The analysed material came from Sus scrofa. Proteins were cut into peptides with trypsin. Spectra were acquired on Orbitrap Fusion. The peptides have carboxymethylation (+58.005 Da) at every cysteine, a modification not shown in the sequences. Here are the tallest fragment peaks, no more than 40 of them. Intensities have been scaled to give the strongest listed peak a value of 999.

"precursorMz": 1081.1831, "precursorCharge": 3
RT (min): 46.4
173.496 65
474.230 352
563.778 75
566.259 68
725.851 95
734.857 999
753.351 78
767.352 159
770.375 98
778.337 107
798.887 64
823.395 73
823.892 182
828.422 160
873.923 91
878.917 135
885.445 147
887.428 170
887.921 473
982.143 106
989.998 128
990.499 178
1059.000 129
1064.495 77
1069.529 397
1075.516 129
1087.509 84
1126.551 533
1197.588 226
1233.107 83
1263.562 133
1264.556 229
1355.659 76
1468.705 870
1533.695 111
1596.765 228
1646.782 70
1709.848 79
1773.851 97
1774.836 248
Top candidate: GPSGPP(+15.99)GPDGNKGEP(+15.99)GVLGAP(+15.99)GTAGPSGPSGLP(+15.99)GER
Estimated confidence: 30%
Could also be: n/a
Assigned peaks: y4 (474.230), y8 (828.422), y9 (885.445), y11 (1069.529), y12 (1126.551), y12^2+ (563.778), y13 (1197.588), y15 (1355.659), y16 (1468.705), y16^2+ (734.857), y17^2+ (770.375), y18 (1596.765), y18^2+ (798.887), y19 (1709.848), y22^2+ (989.998), b7 (566.259), b9 (778.337), b14 (1263.562), b18^2+ (823.395), b20 (1773.851), b20^2+ (887.428), y16-H2O^2+ (725.851), b20-NH3^2+ (878.917), precursor-NH3^3+ (1075.516), y22^2+ 13C (990.499)